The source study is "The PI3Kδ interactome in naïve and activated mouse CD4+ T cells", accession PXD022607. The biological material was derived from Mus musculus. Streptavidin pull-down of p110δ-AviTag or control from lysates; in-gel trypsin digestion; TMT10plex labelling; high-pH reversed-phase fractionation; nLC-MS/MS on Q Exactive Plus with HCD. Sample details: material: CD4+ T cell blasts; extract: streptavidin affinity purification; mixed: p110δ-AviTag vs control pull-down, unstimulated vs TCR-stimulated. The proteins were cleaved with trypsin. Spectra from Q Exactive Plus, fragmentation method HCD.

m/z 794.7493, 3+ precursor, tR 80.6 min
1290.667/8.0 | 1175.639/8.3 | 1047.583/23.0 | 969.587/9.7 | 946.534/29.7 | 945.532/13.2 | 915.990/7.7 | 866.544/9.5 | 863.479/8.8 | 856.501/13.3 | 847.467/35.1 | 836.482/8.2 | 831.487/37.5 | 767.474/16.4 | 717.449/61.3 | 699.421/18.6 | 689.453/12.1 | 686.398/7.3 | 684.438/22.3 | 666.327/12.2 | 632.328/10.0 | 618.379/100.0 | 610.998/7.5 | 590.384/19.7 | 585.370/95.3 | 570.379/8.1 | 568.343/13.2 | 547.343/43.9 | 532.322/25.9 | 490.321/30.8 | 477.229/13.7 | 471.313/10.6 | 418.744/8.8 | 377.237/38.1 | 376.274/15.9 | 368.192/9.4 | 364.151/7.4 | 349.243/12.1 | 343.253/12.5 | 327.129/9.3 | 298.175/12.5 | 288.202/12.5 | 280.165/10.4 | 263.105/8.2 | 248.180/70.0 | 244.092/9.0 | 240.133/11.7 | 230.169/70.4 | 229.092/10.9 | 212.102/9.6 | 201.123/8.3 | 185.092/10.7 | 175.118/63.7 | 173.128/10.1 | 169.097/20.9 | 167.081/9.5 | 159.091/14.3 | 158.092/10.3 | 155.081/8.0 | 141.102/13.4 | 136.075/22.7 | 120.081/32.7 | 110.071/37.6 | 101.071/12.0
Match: (+229.16)-FIGAVNNM(+15.99)DQTVM(+31.99)VPSLLR, fairly confident
Explained intensity: 67%
Bonds covered: 16 of 18
Source protein: Mid1-interacting protein 1 (Mid1ip1, Q9CQ20)
Precursor neutral mass: 2381.226 Da
Residues whose order the peaks leave open: P15-L17
Marked peaks:
1290.667/8.0 <y11> | 1175.639/8.3 <y10> | 1047.583/23.0 <y9> | 969.587/9.7 <unassigned> | 946.534/29.7 <y8> | 945.532/13.2 <b7> | 915.990/7.7 <unassigned> | 866.544/9.5 <unassigned> | 863.479/8.8 <unassigned> | 856.501/13.3 <unassigned> | 847.467/35.1 <y7> | 836.482/8.2 <unassigned> | 831.487/37.5 <b6> | 767.474/16.4 <unassigned> | 717.449/61.3 <b5> | 699.421/18.6 <unassigned> | 689.453/12.1 <a5> | 686.398/7.3 <unassigned> | 684.438/22.3 <y6> | 666.327/12.2 <unassigned> | 632.328/10.0 <unassigned> | 618.379/100.0 <b4> | 610.998/7.5 <unassigned> | 590.384/19.7 <a4> | 585.370/95.3 <y5> | 570.379/8.1 <unassigned> | 568.343/13.2 <y5-NH3> | 547.343/43.9 <b3> | 532.322/25.9 <unassigned> | 490.321/30.8 <b2> | 477.229/13.7 <unassigned> | 471.313/10.6 <unassigned> | 418.744/8.8 <unassigned> | 377.237/38.1 <b1> | 376.274/15.9 <unassigned> | 368.192/9.4 <unassigned> | 364.151/7.4 <int. TVM(+31.99)> | 349.243/12.1 <a1> | 343.253/12.5 <unassigned> | 327.129/9.3 <unassigned> | 298.175/12.5 <int. PSL> | 288.202/12.5 <y2> | 280.165/10.4 <int. PSL-H2O> | 263.105/8.2 <int. VM(+31.99)> | 248.180/70.0 <unassigned> | 244.092/9.0 <int. DQ> | 240.133/11.7 <unassigned> | 230.169/70.4 <whole tag> | 229.092/10.9 <int. NN> | 212.102/9.6 <unassigned> | 201.123/8.3 <int. TV> | 185.092/10.7 <int. PS> | 175.118/63.7 <y1> | 173.128/10.1 <int. TV-CO> | 169.097/20.9 <unassigned> | 167.081/9.5 <int. PS-H2O> | 159.091/14.3 <unassigned> | 158.092/10.3 <y1-NH3> | 155.081/8.0 <unassigned> | 141.102/13.4 <unassigned> | 136.075/22.7 <unassigned> | 120.081/32.7 <imm F> | 110.071/37.6 <unassigned> | 101.071/12.0 <imm Q>